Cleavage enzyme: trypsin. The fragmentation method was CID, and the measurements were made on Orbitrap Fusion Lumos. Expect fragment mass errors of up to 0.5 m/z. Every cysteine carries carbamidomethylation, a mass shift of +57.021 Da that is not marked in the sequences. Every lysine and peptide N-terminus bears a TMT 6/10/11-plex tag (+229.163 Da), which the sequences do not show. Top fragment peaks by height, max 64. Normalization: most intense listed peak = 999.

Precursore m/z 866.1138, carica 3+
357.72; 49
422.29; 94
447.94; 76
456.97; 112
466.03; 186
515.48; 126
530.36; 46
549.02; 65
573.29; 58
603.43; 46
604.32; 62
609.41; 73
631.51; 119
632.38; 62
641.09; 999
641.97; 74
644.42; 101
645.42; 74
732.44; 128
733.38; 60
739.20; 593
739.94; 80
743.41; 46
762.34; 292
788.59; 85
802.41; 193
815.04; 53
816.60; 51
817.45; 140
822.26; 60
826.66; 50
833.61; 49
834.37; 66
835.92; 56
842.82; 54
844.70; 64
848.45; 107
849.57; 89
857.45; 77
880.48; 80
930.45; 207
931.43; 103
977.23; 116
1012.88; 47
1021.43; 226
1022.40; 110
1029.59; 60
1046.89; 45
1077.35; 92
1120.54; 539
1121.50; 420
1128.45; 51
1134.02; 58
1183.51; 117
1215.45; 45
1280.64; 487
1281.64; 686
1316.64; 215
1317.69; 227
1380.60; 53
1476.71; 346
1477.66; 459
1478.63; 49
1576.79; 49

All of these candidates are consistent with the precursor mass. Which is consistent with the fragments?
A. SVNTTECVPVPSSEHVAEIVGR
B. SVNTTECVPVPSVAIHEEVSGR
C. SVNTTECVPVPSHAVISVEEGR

(A)
The counts of b and y ions that match are 21 for A, 13 for B and 13 for C.

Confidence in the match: high, 99%
Annotated peaks:
mz,ion
641.09,y12++
739.20,y14++
1120.54,b8
1280.64,y12
1121.50,b8 iso1
1476.71,y14
1021.43,b7
1316.64,b10
732.44,b5
1183.51,y11
977.23,b16++
1022.40,b7 iso1
644.42,y6
1077.35,b18++
788.59,y15++
880.48,y8
549.02,y10++
733.38,b5 iso1
573.29,y5
1134.02,b19++
743.41,y7
603.43,a4
530.36,b3